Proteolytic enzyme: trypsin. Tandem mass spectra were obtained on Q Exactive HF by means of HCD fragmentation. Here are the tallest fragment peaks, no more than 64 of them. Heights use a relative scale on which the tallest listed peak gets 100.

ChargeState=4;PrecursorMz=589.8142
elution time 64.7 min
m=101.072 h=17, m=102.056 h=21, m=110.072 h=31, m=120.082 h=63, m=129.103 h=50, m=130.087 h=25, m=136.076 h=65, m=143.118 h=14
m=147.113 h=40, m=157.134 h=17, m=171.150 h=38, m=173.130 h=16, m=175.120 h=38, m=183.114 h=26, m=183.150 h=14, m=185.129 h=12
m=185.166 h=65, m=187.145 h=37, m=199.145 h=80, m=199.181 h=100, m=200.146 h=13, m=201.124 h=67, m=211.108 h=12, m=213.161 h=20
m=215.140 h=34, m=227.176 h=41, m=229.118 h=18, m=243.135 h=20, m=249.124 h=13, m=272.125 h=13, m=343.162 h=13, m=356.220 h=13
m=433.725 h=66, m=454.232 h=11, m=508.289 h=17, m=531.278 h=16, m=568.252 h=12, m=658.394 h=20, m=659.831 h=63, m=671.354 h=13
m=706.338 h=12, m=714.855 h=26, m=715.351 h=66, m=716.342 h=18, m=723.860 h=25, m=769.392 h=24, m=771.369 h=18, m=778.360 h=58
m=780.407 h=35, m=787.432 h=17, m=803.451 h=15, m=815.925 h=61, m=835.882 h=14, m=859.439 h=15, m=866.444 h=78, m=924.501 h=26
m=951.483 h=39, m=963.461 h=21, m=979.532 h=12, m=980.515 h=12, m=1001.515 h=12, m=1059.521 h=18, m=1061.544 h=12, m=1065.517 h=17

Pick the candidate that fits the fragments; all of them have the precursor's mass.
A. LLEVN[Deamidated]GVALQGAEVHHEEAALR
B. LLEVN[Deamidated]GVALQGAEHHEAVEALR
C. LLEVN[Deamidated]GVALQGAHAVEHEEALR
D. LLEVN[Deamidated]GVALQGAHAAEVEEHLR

(B)
A count of matched b and y ions gives 11 for A, 14 for B, 9 for C and 9 for D.

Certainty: fairly confident, 95%
Interpreted peaks: 101.072 is Imm-Q | 102.056 is Imm-E | 110.072 is Imm-H | 175.120 is y(1) | 199.181 is a(2) | 227.176 is b(2) | 272.125 is internal VN[Deamidated]G | 343.162 is internal N[Deamidated]GVA | 356.220 is b(3) | 454.232 is y(8)-NH3^2 | 531.278 is y(9)^2 | 658.394 is y(6) | 659.831 is y(12)^2 | 714.855 is y(13)-H2O^2 | 715.351 is y(13)-NH3^2 | 723.860 is y(13)^2 | 780.407 is y(14)^2 | 787.432 is y(7) | 815.925 is y(15)^2 | 924.501 is y(8) | 951.483 is y(18)^2 | 1061.544 is y(9) | 1065.517 is y(20)^2